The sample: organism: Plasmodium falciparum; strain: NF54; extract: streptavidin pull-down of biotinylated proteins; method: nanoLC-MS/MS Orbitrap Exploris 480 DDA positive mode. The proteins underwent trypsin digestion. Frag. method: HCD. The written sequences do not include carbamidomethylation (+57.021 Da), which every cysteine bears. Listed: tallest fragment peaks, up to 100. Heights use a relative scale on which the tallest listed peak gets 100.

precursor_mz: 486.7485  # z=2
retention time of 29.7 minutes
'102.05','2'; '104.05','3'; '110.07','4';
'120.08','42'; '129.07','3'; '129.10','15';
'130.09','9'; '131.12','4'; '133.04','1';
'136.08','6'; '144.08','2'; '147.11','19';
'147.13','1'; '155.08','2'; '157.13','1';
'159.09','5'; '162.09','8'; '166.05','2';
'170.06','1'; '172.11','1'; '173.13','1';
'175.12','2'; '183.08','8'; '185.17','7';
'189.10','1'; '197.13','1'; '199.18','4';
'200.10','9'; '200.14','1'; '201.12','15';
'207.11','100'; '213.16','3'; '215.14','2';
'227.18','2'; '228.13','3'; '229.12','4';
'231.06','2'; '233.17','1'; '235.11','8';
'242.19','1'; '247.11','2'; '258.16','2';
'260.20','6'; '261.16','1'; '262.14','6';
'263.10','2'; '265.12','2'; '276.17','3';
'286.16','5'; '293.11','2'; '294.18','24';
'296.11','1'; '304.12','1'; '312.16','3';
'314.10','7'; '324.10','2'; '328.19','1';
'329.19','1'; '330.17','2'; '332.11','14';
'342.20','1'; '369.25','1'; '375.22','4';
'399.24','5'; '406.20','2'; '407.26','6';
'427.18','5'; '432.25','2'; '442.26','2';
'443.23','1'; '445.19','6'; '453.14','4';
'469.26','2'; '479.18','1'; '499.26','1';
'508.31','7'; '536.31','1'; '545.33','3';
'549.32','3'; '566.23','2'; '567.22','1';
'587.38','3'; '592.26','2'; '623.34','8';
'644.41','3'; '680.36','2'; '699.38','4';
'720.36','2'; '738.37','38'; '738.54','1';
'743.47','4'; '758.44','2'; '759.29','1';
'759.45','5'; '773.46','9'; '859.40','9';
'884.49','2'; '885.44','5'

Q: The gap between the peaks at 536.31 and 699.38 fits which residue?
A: The separation is 163.07, consistent with tyrosine (Y) at residue mass 163.06.

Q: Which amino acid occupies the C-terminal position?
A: Residue: lysine (K).

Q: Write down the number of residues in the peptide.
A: The peptide has 7 residues.

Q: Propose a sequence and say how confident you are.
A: ICYELFK
Assignment confidence: 0.95

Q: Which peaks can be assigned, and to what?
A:
- 102.05: immonium E
- 120.08: immonium F
- 129.10: y1-H2O+
- 130.09: y1-NH3+
- 133.04: immonium C(cam)
- 136.08: immonium Y
- 147.11: y1+
- 294.18: y2+
- 406.20: internal YEL
- 407.26: y3+
- 453.14: internal CYE
- 536.31: y4+
- 566.23: b4+
- 699.38: y5+
- 859.40: y6+

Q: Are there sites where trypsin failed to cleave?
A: Missed cleavages: none.

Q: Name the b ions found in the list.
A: b4.